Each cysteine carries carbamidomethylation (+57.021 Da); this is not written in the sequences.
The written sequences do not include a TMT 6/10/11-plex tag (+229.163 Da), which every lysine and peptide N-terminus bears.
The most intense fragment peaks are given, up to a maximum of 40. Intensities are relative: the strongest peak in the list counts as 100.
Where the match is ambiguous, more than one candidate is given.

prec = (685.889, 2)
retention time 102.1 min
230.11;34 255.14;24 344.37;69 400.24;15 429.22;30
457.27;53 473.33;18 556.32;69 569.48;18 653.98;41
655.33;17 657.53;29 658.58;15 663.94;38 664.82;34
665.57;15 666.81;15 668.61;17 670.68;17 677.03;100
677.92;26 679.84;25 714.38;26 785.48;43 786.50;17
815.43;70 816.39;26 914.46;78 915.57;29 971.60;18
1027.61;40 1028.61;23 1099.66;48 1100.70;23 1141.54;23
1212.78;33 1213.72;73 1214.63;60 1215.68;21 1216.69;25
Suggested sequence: NIVTQWQPR (confidence 0.99)
PTMs: only the fixed ones | Molecular formula: C59[13C]4H100N17[15N]O16 | Calculated monoisotopic mass: 1369.7669 Da | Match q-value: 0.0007 | Protein: Tuftelin-interacting protein 11 (TFIP11, Q9UBB9) | Position in protein: 491-499 | Organism: Homo sapiens | Neutral mass: 1369.763 Da
Interpreted peaks: 255.14 (y2-NH3); 344.37 (b1); 400.24 (y3); 429.22 (a2); 457.27 (b2); 556.32 (b3); 657.53 (b4); 658.58 (b4 iso1); 677.03 (precursor-H2O 2+); 714.38 (y5); 785.48 (b5); 786.50 (b5 iso1); 815.43 (y6); 816.39 (y6 iso1); 914.46 (y7); 915.57 (y7 iso1); 971.60 (b6); 1027.61 (y8); 1028.61 (y8 iso1); 1099.66 (b7); 1100.70 (b7 iso1)

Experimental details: Organism(s): Homo sapiens. Digestion protease: trypsin. The fragmentation method was CID, and the measurements were made on Orbitrap Fusion. Fragment masses are of low resolution, good to about 0.5 m/z.